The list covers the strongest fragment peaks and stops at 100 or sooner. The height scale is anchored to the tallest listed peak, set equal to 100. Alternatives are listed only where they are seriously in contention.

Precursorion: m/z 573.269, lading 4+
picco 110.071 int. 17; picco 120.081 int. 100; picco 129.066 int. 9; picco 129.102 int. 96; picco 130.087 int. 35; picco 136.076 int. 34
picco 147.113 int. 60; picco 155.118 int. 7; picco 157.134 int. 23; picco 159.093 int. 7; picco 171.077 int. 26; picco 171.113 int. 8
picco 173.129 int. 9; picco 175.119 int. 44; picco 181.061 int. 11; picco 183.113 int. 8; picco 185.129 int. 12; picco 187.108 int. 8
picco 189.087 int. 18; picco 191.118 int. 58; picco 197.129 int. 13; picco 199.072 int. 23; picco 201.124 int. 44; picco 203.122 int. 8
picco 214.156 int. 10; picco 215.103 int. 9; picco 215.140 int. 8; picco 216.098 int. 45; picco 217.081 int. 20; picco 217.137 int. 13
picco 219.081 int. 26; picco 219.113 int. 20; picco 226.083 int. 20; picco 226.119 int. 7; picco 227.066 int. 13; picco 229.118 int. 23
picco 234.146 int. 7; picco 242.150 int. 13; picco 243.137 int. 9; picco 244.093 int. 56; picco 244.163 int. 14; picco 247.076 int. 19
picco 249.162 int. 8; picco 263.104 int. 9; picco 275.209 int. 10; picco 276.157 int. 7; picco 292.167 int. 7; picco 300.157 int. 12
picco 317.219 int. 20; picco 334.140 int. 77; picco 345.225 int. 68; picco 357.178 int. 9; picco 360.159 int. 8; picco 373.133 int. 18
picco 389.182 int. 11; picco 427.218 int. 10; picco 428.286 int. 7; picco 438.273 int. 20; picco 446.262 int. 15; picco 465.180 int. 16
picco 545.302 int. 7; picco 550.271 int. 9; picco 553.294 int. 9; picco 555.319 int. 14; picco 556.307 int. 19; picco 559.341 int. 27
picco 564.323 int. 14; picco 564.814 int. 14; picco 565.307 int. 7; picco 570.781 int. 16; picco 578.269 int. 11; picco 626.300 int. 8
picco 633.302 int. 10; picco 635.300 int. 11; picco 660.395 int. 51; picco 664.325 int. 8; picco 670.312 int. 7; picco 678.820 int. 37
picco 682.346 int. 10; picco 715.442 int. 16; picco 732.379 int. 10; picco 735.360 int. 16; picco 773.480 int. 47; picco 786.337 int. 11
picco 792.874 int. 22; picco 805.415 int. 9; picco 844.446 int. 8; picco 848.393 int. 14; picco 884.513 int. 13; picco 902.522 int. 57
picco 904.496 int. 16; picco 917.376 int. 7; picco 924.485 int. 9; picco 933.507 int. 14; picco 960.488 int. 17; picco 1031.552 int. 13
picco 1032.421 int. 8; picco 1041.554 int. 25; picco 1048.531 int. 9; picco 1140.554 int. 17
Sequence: AFDMIQDLSESENKEDYKK 0.99
Calculated mass: 2289.0471 Da | Explained intensity: 38% | Bonds covered: 15 of 18 | Observed mass: 2289.047 Da
Annotation: Imm-F (120.081); y1-H2O+ (129.102); b3+ (334.140); y1+ (147.113); a2+ (191.118); y11++ (678.820); y1-NH3+ (130.087); Imm-Y (136.076); y13++ (792.874); b2+ (219.113); y3+ (438.273); y9+ (1140.554); y9++ (570.781); b4+ (465.180); y12++ (735.360); y14-NH3++ (848.393); y10++ (635.300); b5+ (578.269); y2+ (275.209); y5+ (682.346); int IQD (357.178); a5+ (550.271); y4+ (553.294); y7+ (924.485); int DMI (360.159); y10-H2O++ (626.300); y5-H2O+ (664.325); y11-NH3++ (670.312)

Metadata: Cleavage enzyme: trypsin. Fragmentation used: HCD.